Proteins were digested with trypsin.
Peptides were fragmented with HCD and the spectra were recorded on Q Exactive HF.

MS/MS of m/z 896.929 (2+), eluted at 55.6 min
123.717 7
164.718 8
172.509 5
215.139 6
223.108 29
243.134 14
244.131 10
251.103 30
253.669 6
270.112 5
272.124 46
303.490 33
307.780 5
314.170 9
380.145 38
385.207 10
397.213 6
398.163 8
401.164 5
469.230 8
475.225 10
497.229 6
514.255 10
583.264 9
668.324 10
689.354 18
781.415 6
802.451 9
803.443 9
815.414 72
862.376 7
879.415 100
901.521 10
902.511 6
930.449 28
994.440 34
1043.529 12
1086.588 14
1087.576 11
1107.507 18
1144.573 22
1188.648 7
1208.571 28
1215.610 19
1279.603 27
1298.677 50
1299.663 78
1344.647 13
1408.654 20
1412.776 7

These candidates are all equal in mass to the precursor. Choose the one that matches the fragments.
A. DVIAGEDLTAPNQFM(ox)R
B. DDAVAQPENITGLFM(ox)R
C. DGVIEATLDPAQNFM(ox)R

Option: C; peptide: DGVIEATLDPAQNFM(ox)R.

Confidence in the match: very high
Peak identities:
| m/z | ion |
|---|---|
| 244.131 | a_3 |
| 272.124 | b_3 |
| 314.170 | IEA internal |
| 385.207 | b_4 |
| 469.230 | y_3 |
| 514.255 | b_5 |
| 583.264 | y_4 |
| 668.324 | b_7-H2O |
| 781.415 | b_8-H2O |
| 815.414 | y_7-CH4SO |
| 862.376 | y_7-NH3 |
| 879.415 | y_7 |
| 994.440 | y_8 |
| 1043.529 | y_9-CH4SO |
| 1107.507 | y_9 |
| 1144.573 | y_10-CH4SO |
| 1208.571 | y_10 |
| 1215.610 | y_11-CH4SO |
| 1279.603 | y_11 |
| 1344.647 | y_12-CH4SO |
| 1408.654 | y_12 |